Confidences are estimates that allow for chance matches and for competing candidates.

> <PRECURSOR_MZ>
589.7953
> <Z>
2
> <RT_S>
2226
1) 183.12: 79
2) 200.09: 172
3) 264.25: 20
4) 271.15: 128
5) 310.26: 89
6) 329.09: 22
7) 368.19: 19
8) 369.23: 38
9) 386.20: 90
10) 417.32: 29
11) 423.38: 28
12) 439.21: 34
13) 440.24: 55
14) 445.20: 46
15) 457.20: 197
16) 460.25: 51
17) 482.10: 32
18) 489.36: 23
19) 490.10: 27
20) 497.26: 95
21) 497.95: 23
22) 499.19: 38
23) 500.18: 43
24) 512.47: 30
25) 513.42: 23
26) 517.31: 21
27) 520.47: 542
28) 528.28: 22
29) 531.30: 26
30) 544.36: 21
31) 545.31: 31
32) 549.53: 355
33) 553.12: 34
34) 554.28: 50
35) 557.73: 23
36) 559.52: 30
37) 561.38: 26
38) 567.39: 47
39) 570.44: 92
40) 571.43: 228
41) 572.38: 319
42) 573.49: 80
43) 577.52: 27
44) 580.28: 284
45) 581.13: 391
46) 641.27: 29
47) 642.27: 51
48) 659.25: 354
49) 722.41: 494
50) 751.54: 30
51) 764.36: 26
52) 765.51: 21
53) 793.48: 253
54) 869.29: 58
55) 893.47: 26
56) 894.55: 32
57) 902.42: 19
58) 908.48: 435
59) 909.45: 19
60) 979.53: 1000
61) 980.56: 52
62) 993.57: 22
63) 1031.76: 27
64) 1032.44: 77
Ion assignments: 310.26 y2, 423.38 y3, 520.47 y4, 722.41 y6, 793.48 y7, 908.48 y8, 979.53 y9, 554.28 y10(2+), 200.09 b2, 271.15 b3, 386.20 b4, 457.20 b5, 659.25 b7, 1032.44 b10, 183.12 b2-17, 368.19 b4-18, 369.23 b4-17, 439.21 b5-18, 440.24 b5-17, 641.27 b7-18, 642.27 b7-17, 581.13 parent-18(2+), 909.45 y8 13C, 980.56 y9 13C
Call: AQADAMAPIYK
Confidence: 99%
Mods: none | Chemical formula: C52H83N13O16S | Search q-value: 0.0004 | Source protein: Membrane protein (BatF92_02180, A0A0P0F000) | Organism: Bacteroides thetaiotaomicron | Order not shown by the fragments: M6-A7

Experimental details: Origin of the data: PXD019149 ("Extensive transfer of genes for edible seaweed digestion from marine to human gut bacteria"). Sample organism: Bacteroides thetaiotaomicron. Experimental condition: strain: 3731. Protein digestion was performed with trypsin. Data were collected with CID fragmentation on LTQ Orbitrap Classic. Fragment m/z values are accurate only to about 0.5.